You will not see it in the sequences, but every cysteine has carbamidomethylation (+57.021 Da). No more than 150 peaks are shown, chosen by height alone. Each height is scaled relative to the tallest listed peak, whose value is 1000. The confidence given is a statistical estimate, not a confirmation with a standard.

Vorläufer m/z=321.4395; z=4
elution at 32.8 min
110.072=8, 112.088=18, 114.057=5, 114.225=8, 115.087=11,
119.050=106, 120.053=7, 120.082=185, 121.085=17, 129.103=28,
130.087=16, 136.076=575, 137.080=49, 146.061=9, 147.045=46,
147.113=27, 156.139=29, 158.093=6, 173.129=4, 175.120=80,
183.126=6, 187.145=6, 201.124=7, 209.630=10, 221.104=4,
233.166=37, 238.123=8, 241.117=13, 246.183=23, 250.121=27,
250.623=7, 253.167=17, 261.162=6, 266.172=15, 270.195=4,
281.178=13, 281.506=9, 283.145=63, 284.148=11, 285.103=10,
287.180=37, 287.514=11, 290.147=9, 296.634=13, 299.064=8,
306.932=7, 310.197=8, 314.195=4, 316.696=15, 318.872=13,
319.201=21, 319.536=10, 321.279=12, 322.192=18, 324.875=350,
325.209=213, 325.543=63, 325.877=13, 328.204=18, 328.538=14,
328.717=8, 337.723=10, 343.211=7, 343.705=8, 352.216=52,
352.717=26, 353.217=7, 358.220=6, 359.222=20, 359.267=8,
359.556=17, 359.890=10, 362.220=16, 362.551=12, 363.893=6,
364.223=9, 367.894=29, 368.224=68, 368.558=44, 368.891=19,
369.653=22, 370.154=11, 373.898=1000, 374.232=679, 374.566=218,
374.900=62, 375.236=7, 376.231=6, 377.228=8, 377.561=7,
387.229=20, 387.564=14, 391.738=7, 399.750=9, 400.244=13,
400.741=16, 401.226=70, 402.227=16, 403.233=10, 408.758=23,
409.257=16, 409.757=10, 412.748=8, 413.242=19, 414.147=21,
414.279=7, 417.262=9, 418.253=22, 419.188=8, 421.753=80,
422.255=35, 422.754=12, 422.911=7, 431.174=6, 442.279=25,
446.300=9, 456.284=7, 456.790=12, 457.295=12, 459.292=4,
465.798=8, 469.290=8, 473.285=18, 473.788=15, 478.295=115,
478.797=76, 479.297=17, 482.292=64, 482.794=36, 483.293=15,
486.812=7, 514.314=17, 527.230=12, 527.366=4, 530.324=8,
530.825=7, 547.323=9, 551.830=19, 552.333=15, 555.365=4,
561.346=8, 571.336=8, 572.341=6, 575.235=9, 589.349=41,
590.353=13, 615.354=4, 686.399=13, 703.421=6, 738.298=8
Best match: YFLRATISRR - high, 99%
Calculated mass: 1281.7306 Da
Error: -1.3 ppm
Bond coverage: 8 of 9
Source protein: Vacuolar protein sorting-associated protein 26B (VPS26B, Q4G0F5)
Residues: 128-137
Protein's organism: Homo sapiens
Observed mass: 1281.729 Da
Order not shown by the fragments: S8-R9
Marked peaks: 373.898: y9+++; 374.232: y9+++ isotope; 136.076: immonium Y; 324.875: y8+++; 374.566: y9+++ 2nd isotope; 325.209: y8+++ isotope; 120.082: immonium F; 478.295: y8-NH3++; 175.120: y1; 421.753: y7-NH3++; 478.797: y8-NH3++ isotope; 401.226: y3-NH3; 325.543: y8+++ 2nd isotope; 283.145: a2; 374.900: y9+++ 3rd isotope; 352.216: y6++; 137.080: immonium Y isotope; 233.166: internal-FL-CO; 287.180: y7+++; 422.255: y7-NH3++ isotope; 352.717: y6++ isotope; 442.279: internal-LRAT; 418.253: y3; 551.830: y9-NH3++; 112.088: immonium R-NH3; 479.297: y8-NH3++ 2nd isotope; 514.314: y4-NH3; 121.085: immonium F isotope; 402.227: y3-NH3 isotope; 552.333: y9-NH3++ isotope; 266.172: y4++; 316.696: y5++; 325.877: y8+++ 3rd isotope; 686.399: y6-NH3; 400.244: y3-H2O; 422.754: y7-NH3++ 2nd isotope; 287.514: y7+++ isotope; 284.148: a2 isotope; 209.630: y3++; 403.233: y3-NH3 2nd isotope; 417.262: internal-FLR; 343.705: y6-NH3++; 343.211: y6-H2O++; 201.124: internal-IS; 353.217: y6++ 2nd isotope; 486.812: y8++; 703.421: y6; 261.162: internal-FL; 158.093: y1-NH3; 615.354: y5-NH3; 173.129: internal-IS-CO; 270.195: internal-LR; 314.195: y2-NH3

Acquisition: The sample originates from Homo sapiens. Digested with trypsin. Peptides were fragmented with HCD.